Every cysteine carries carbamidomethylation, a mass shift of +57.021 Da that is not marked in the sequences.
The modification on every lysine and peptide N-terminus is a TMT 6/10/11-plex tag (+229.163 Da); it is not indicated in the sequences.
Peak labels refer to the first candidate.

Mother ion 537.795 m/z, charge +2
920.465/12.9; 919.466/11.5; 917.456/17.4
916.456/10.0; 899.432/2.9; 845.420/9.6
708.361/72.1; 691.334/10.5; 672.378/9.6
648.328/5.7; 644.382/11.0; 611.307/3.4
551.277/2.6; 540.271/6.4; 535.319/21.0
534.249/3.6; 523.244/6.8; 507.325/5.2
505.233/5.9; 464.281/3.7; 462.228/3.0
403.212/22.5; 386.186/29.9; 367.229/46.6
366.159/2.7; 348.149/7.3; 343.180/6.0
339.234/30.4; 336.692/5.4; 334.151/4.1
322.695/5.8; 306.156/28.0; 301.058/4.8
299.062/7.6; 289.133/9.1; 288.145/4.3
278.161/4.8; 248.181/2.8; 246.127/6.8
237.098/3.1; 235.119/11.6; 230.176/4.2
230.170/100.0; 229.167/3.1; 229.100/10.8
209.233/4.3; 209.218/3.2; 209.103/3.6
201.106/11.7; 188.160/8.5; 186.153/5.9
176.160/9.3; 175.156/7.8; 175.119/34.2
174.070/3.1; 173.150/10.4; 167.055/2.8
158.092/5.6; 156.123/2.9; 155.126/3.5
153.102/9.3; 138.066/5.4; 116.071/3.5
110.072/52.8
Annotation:
y1 175.119
y2 306.156
y3 403.212
y4 540.271
y5 611.307
y6 708.361
b1 367.229
b2 464.281
b3 535.319
b4 672.378
b4(2+) 336.692
y1-NH3 158.092
y2-NH3 289.133
y3-NH3 386.186
y4-NH3 523.244
y6-NH3 691.334
a1 339.234
a3 507.325
a4 644.382
int PM-CO 201.106
int AH 209.103
int PM 229.100
int HP 235.119
int HPM 366.159
int PAHPM 534.249
immonium H 110.072
cleaved tag 230.170
Best match: HPAHPMR (almost certain, 99%)
Mods: only the fixed ones
Elemental formula: C44[13C]4H76N15[15N]O10S
Monoisotopic mass: 1073.5756 Da
Explained intensity: 71%
Backbone bonds with an ion: 6 of 6
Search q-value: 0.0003
Species: Homo sapiens
Measured neutral mass: 1073.575 Da

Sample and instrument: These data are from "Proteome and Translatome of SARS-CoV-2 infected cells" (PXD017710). The biological material was derived from Homo sapiens. The digestion used trypsin. The instrument was Q Exactive HF, and the fragmentation method was HCD.